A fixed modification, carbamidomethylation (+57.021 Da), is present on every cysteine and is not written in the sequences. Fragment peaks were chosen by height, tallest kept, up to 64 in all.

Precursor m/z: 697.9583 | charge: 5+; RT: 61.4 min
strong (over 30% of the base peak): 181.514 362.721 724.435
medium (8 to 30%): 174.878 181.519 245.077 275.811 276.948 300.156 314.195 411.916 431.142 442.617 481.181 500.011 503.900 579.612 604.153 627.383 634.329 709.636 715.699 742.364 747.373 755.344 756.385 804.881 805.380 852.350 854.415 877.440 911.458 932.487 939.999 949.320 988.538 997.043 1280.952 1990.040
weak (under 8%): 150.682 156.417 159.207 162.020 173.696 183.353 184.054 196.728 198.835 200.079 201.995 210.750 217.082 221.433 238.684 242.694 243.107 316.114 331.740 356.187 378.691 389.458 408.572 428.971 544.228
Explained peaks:
627.383: y5
314.195: y5^2
724.435: y6 +P
362.721: y6^2
634.329: y11^2
243.107: b4^2
755.344: b12^2
804.881: b13^2 +V
854.415: b14^2 +V
300.156: int. DAL
316.114: int. DEA
431.142: int. DEAD
805.380: b13^2+i
Candidates:
1. AFHEQQQQQQQQVVLLVDALDEADPPELLR	60%
2. another sequence or form	40%
Observed mass: 3484.755 Da

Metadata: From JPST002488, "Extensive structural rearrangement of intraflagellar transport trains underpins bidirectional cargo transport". Species sampled: Chlamydomonas reinhardtii. Proteolysis: trypsin. Run on Orbitrap Eclipse.